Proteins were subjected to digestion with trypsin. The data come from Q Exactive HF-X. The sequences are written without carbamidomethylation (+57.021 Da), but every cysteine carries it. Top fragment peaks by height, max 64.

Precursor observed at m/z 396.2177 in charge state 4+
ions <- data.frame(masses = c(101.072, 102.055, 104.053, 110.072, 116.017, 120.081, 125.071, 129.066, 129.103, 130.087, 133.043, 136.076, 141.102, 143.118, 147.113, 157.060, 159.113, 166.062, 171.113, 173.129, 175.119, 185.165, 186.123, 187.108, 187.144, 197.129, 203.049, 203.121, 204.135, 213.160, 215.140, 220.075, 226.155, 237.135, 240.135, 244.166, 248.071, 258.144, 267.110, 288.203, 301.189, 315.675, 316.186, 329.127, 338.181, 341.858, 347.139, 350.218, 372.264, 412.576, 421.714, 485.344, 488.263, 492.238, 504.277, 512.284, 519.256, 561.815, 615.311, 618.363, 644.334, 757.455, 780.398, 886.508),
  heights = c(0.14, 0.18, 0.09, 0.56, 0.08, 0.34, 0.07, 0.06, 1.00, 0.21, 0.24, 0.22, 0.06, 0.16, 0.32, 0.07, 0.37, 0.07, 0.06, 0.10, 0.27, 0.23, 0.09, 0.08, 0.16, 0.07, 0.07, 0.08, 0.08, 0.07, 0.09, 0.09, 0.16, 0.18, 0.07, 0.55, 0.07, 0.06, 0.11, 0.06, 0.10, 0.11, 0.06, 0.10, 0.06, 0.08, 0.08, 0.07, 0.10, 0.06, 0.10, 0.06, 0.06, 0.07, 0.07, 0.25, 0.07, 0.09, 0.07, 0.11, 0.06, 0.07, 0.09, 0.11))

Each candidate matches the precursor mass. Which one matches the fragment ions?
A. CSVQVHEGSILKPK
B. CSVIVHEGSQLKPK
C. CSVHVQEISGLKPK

Candidate B.

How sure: 99%
Fragment assignments:
mz,ion
129.103,y1-H2O
110.072,Imm-H
244.166,y2
147.113,y1
512.284,y9++
133.043,a1
130.087,y1-NH3
102.055,Imm-E
226.155,y2-H2O
101.072,Imm-Q
886.508,y8
618.363,y11++
329.127,b3-H2O
372.264,y3
220.075,a2
561.815,y10++
341.858,y9+++
347.139,b3
350.218,internal IVH
248.071,b2
757.455,y7
412.576,y11+++
485.344,y4